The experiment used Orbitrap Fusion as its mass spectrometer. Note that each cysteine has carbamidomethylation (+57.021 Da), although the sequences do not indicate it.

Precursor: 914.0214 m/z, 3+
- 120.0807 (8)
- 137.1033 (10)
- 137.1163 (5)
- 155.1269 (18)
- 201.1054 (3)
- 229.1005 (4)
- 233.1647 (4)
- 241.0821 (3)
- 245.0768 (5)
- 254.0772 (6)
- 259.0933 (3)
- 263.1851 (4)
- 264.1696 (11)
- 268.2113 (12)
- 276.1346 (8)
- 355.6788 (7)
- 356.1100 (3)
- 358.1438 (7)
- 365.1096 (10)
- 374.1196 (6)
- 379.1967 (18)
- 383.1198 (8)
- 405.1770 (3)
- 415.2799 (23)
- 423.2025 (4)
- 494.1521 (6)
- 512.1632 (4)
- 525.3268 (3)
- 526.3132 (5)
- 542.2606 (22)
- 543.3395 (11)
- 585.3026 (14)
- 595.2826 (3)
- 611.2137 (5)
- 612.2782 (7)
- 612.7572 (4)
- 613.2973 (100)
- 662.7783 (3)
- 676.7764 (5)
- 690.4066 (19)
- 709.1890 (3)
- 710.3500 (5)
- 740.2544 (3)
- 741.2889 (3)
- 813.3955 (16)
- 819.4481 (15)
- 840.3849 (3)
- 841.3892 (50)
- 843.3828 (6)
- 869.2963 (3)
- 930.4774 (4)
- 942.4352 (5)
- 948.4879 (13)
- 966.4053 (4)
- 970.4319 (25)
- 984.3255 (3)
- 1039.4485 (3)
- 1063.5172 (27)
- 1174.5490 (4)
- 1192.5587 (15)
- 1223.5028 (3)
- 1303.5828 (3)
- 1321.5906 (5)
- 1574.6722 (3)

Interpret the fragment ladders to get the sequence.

The precursor, m/z 914.0214 with charge state 3+, has neutral mass 2739.042 Da.

The y series goes from the C-terminus, and its starting value is water plus a proton (19.018):
y1 155.1269: +136.1091 = K(+8.01)
y2 268.2113: +113.0844 = L/I
y3 415.2799: +147.0686 = F
y4 543.3395: +128.0596 = Q
y5 690.4066: +147.0671 = F
y6 819.4481: +129.0415 = E
y7 948.4879: +129.0398 = E
y8 1063.5172: +115.0293 = D
y9 1192.5587: +129.0415 = E
From the final y ion to the whole peptide (MH+): 1547.49 = residues left unassigned

From the N-terminus, the b series, with one proton (1.007) as its origin:
b ion 264.1696: +263.1623 = residues left unassigned
b ion 379.1967: +115.0271 = D
b ion 542.2606: +163.0639 = Y
b ion 613.2973: +71.0367 = A
b ion 710.3500: +97.0527 = P
b ion 841.3892: +131.0392 = M
b ion 970.4319: +129.0427 = E

Given the precursor mass, the b ion at 970.4319 and the y ion at 1192.5587 break bonds that are 578.07 apart: residues left unassigned

From these steps alone: [gap 263.1623]DYAPME[gap 578.07]EDEEFQFLK[Label:13C(6)15N(2)]. Mass does not tell L from I, so L stands for either.

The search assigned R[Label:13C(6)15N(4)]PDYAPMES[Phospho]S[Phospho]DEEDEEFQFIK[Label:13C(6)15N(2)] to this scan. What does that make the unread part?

263.1623 = R[Label:13C(6)15N(4)]P (calculated 263.162)
578.07 = S[Phospho]S[Phospho]DE (calculated 578.066)
The whole peptide comes to 2739.046 Da, against 2739.042 measured.

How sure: high, 99%
Identified fragments: 155.1269 = y1+, 268.2113 = y2+, 415.2799 = y3+, 543.3395 = y4+, 690.4066 = y5+, 819.4481 = y6+, 948.4879 = y7+, 1063.5172 = y8+, 1192.5587 = y9+, 264.1696 = b2+, 379.1967 = b3+, 542.2606 = b4+, 613.2973 = b5+, 710.3500 = b6+, 355.6788 = b6++, 841.3892 = b7+, 970.4319 = b8+, 137.1163 = y1-H2O+, 525.3268 = y4-H2O+, 526.3132 = y4-NH3+, 930.4774 = y7-H2O+, 1174.5490 = y9-H2O+, 1303.5828 = y10-H2O+, 595.2826 = b5-H2O+, 1039.4485 = b9-H3PO4+, 585.3026 = a5+, 813.3955 = a7+, 942.4352 = a8+, 201.1054 = internal-PM-CO, 229.1005 = internal-PM, 241.0821 = internal-EE-H2O, 245.0768 = internal-DE, 259.0933 = internal-EE, 276.1346 = internal-FQ, 356.1100 = internal-DEE-H2O, 358.1438 = internal-PME, 374.1196 = internal-DEE, 405.1770 = internal-EFQ, 423.2025 = internal-FQF, 120.0807 = imm F